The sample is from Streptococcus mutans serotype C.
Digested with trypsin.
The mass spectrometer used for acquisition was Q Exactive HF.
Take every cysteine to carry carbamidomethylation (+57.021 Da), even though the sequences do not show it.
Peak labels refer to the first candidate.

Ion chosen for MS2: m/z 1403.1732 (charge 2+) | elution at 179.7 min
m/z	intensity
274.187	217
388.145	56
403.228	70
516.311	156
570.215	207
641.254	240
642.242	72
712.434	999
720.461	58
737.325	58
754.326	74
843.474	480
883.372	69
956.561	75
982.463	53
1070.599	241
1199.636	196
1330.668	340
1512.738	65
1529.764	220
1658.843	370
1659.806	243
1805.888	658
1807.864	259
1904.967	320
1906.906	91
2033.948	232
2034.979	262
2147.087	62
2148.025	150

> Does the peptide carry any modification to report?
No, none.

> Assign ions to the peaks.
274.187 y2 +VR, 403.228 y3 +E, 516.311 y4 +L, 712.434 y6 +PV, 843.474 y7 +M, 956.561 y8 +I, 1070.599 y9 +N, 1199.636 y10 +E, 1330.668 y11 +M, 1529.764 y13 +QA, 1658.843 y14 +E, 1805.888 y15 +F, 1904.967 y16 +V, 2147.087 y18 +LE, 1512.738 y13-NH3, 570.215 b6-H2O, 641.254 b7-H2O, 642.242 b7-NH3, 754.326 b8-H2O, 883.372 b9-H2O, 982.463 b10-H2O, 388.145 internal-TGND

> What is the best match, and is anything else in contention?
1. EATGNDALEVFEQAMENIMPVLEVR: very strong, 99%

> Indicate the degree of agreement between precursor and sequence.
m/z calculated: 1403.1753. Resulting error: -1.5 ppm.